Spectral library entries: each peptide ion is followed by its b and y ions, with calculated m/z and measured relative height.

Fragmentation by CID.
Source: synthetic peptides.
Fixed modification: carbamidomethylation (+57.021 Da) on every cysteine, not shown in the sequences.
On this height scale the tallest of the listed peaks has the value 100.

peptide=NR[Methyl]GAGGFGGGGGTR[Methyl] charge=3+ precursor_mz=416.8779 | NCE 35
1. [171.598,4] = b(3)^2
2. [189.135,3] = y(1)
3. [202.616,1] = y(4)^2
4. [231.127,14] = y(5)^2
5. [259.638,35] = y(6)^2
6. [288.148,100] = y(7)^2
7. [290.182,7] = y(2)
8. [337.672,39] = b(7)^2
9. [342.188,2] = b(3)
10. [347.204,29] = y(3)
11. [361.683,22] = y(8)^2
12. [366.183,62] = b(8)^2
13. [390.193,8] = y(9)^2
14. [394.694,93] = b(9)^2
15. [404.225,60] = y(4)
16. [423.204,5] = b(10)^2
17. [451.715,15] = b(11)^2
18. [461.247,73] = y(5)
19. [470.247,3] = b(5)
20. [480.226,4] = b(12)^2
21. [482.733,2] = y(12)^2
22. [518.268,57] = y(6)
23. [527.268,14] = b(6)
24. [530.750,4] = b(13)^2
25. [567.792,3] = y(13)^2
26. [575.290,48] = y(7)
27. [674.337,61] = b(7)
28. [731.358,19] = b(8)
29. [788.380,3] = b(9)

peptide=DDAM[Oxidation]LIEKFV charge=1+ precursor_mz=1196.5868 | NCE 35
1. [393.250,3] = y(3)
2. [449.134,5] = b(4)
3. [522.292,8] = y(4)
4. [562.218,17] = b(5)
5. [635.376,4] = y(5)
6. [675.302,24] = b(6)
7. [748.460,2] = y(6)
8. [804.344,23] = b(7)
9. [895.496,3] = y(7)
10. [932.439,9] = b(8)
11. [966.533,35] = y(8)
12. [1079.508,100] = b(9)
13. [1081.560,16] = y(9)

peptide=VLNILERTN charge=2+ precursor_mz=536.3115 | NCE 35
1. [213.160,18] = b(2)
2. [234.108,6] = y(2)
3. [327.203,32] = b(3)
4. [373.214,2] = y(6)^2
5. [390.210,20] = y(3)
6. [430.235,13] = y(7)^2
7. [440.287,42] = b(4)
8. [470.285,19] = b(8)^2
9. [486.777,16] = y(8)^2
10. [519.252,100] = y(4)
11. [553.371,24] = b(5)
12. [632.336,83] = y(5)
13. [682.413,14] = b(6)
14. [745.420,18] = y(6)
15. [838.515,19] = b(7)
16. [859.463,47] = y(7)
17. [939.562,14] = b(8)

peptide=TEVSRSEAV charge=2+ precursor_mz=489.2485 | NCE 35
1. [189.123,13] = y(2)
2. [231.098,65] = b(2)
3. [318.166,1] = y(3)
4. [330.166,17] = b(3)
5. [374.203,7] = y(7)^2
6. [395.190,6] = b(7)^2
7. [405.198,4] = y(4)
8. [417.198,30] = b(4)
9. [430.709,73] = b(8)^2
10. [438.725,5] = y(8)^2
11. [561.299,8] = y(5)
12. [573.299,4] = b(5)
13. [648.331,36] = y(6)
14. [660.331,2] = b(6)
15. [747.400,100] = y(7)
16. [789.374,31] = b(7)
17. [860.411,26] = b(8)

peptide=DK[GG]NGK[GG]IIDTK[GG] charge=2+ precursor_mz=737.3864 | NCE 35
1. [261.156,38] = y(1)
2. [358.172,9] = b(2)
3. [362.203,70] = y(2)
4. [472.215,10] = b(3)
5. [473.272,1] = y(6)^2
6. [477.230,65] = y(3)
7. [529.237,2] = b(4)
8. [556.788,2] = b(8)^2
9. [590.314,42] = y(4)
10. [607.312,1] = b(9)^2
11. [679.873,20] = y(9)^2
12. [703.398,34] = y(5)
13. [771.374,28] = b(5)
14. [884.458,53] = b(6)
15. [945.536,8] = y(6)
16. [997.543,100] = b(7)
17. [1002.558,18] = y(7)
18. [1112.569,66] = b(8)
19. [1116.601,21] = y(8)
20. [1213.617,29] = b(9)